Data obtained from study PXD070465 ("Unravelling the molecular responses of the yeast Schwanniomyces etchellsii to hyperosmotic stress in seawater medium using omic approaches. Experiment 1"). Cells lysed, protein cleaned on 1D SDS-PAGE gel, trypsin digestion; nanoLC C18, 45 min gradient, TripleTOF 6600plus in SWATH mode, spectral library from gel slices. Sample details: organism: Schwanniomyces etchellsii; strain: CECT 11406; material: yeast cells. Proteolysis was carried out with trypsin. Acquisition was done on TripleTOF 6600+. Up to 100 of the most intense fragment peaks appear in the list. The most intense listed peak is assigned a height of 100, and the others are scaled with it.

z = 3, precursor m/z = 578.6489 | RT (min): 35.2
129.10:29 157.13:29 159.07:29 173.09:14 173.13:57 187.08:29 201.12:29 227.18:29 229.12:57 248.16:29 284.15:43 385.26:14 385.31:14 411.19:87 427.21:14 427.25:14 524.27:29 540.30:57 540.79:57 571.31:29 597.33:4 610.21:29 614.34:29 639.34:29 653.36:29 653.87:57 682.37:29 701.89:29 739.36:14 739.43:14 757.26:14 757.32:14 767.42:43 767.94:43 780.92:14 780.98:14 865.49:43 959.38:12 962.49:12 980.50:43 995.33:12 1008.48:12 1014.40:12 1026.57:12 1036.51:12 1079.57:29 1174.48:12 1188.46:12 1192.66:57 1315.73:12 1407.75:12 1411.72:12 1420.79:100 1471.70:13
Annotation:
- y1-18, 129.10
- a2, 173.09
- b4-18, 411.19
- b5-18, 524.27
- y10^2, 540.30
- y12^2, 653.36
- y13-18^2, 701.89
- y14^2, 767.42
- y8, 865.49
- y9-18, 962.49
- y9, 980.50
- y10, 1079.57
- y11, 1192.66
- b14-17, 1407.75
- y13, 1420.79
Putative peptide: EALDLIVDAIDKAGYK, probability 90%
Mods: none; Intensity explained: 40%; Observed mass: 1732.925 Da